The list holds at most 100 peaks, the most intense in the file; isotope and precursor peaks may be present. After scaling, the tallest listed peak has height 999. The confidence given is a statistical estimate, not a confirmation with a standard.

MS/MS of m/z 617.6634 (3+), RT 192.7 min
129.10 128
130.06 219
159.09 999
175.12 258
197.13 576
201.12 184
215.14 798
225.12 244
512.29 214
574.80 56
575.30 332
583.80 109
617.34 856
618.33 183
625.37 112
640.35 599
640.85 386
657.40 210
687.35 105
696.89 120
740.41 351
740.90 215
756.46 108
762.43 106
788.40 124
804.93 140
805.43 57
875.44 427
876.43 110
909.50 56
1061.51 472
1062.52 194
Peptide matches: {"ELESLLQEFHISHIR": "secure"}
Modified residues: none
Elemental formula: C83H131N23O25
Cleavages seen: 10 of 14
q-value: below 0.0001
Protein: Lipopolysaccharide export system ATP-binding protein LptB (lptB, Q88P99)
Protein positions: 117-131
Observed mass: 1849.968 Da
Order not shown by the fragments: E1-L2, Q7-E8, S12-I14
Ion assignments:
215.14	a2
640.35	y10++
640.85	y10++ 13C
740.41	y12++
575.30	y9-NH3++
175.12	y1
225.12	b2-H2O
512.29	y4
201.12	internal-SL
804.93	y13++
696.89	y11++
625.37	y5
583.80	y9++
762.43	y6
805.43	y13++ 13C
574.80	y9-H2O++
909.50	y7

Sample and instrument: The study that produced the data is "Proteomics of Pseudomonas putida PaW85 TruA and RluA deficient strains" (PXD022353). The sample originates from Pseudomonas putida KT2440. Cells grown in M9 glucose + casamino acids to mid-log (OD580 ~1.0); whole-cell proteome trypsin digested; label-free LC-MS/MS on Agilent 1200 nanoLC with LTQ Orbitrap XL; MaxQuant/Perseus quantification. Recorded for this sample: strain: PaW85 (KT2440 isogenic); material: whole cells; genotype: truA deletion; medium: M9 glucose + casamino acids; time: mid-log phase. Digested with trypsin. The mass spectrometer was LTQ Orbitrap XL.